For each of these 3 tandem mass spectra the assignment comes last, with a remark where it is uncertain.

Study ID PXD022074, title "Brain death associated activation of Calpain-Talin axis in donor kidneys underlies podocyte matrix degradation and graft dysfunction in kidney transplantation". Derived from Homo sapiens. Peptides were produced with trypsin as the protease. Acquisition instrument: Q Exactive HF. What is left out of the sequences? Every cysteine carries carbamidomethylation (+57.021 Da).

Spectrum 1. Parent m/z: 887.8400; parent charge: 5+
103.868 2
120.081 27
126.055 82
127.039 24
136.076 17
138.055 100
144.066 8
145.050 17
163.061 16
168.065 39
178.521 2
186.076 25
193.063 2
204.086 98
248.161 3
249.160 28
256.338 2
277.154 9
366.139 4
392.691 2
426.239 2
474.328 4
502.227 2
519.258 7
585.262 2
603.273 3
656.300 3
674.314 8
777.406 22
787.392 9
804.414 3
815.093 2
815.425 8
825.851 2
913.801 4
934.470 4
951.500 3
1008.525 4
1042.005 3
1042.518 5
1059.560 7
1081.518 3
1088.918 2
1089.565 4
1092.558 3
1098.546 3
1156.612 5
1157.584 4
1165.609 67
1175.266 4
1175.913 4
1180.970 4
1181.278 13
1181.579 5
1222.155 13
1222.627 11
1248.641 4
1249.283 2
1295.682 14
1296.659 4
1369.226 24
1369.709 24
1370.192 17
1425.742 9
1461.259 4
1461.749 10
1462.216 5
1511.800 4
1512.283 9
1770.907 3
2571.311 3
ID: YLGN[Glycan:HexNAc2Hex3]ATAIFFLPDEGKLQHLENELTHDIITK at M+2 - good, 90%
Ions assigned: [(120.081, "immonium F"), (136.076, "immonium Y"), (138.055, "oxonium HexNAc fragment"), (144.066, "oxonium HexNAc fragment"), (168.065, "oxonium HexNAc-2H2O"), (186.076, "oxonium HexNAc-H2O"), (204.086, "oxonium HexNAc"), (248.161, "y2+"), (249.160, "a2+"), (277.154, "b2+"), (366.139, "oxonium HexHexNAc"), (474.328, "y4+"), (502.227, "b5-NH3+"), (519.258, "b5+"), (603.273, "b6-NH3+"), (674.314, "b7-NH3+"), (777.406, "y20+++"), (787.392, "b8-NH3+"), (804.414, "b8+"), (815.093, "y21+++"), (815.425, "y21+++ isotope"), (934.470, "b9-NH3+"), (951.500, "b9+"), (1059.560, "y18++"), (1081.518, "b10-NH3+"), (1088.918, "y29+++"), (1098.546, "b10+"), (1156.612, "y20-H2O++"), (1165.609, "y20++"), (1180.970, "Y0+++"), (1222.155, "y21++"), (1248.641, "Y1+++"), (1295.682, "y22++"), (1369.226, "y23++"), (1425.742, "y12+"), (1461.259, "y25++"), (1461.749, "y25++ isotope"), (1511.800, "y26++"), (1770.907, "Y0++")]

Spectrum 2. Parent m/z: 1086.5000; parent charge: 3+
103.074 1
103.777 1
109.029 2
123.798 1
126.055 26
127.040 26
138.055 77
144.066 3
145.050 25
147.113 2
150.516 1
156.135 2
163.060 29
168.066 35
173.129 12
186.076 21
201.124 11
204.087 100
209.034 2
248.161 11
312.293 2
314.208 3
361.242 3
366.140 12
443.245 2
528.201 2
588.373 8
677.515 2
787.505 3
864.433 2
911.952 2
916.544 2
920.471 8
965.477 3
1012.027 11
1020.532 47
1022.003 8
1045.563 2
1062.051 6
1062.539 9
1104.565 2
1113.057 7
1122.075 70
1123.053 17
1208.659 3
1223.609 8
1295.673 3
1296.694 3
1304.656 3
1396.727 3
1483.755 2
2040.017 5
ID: TVLEN[Glycan:HexNAc2Hex5]STSYEEAKNLLTK at M+1 - good, 90%
Ions assigned: [(138.055, "oxonium HexNAc fragment"), (144.066, "oxonium HexNAc fragment"), (147.113, "y1+"), (168.066, "oxonium HexNAc-2H2O"), (173.129, "a2+"), (186.076, "oxonium HexNAc-H2O"), (201.124, "b2+"), (204.087, "oxonium HexNAc"), (248.161, "y2+"), (314.208, "b3+"), (361.242, "y3+"), (366.140, "oxonium HexHexNAc"), (443.245, "b4+"), (528.201, "oxonium Hex2HexNAc"), (588.373, "y5+"), (787.505, "y7+"), (911.952, "y16-NH3++"), (916.544, "y8+"), (920.471, "y16++"), (1020.532, "Y0++"), (1122.075, "Y1++"), (1208.659, "y10+"), (1223.609, "Y2++"), (1295.673, "y11+"), (1304.656, "Y3++"), (1396.727, "y12+"), (1483.755, "y13+"), (2040.017, "Y0+")]

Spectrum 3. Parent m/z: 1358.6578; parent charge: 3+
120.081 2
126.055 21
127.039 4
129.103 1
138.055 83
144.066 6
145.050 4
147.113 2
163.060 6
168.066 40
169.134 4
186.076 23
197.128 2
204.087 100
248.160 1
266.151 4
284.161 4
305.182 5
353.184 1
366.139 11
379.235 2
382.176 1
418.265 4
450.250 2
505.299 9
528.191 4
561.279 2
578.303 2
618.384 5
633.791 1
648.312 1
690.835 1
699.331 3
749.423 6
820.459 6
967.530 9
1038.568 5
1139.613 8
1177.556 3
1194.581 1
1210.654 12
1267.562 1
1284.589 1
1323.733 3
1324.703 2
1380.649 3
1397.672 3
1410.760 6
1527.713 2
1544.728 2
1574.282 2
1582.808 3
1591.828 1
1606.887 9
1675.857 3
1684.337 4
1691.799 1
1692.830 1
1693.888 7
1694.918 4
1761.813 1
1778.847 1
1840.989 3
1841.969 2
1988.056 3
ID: unidentified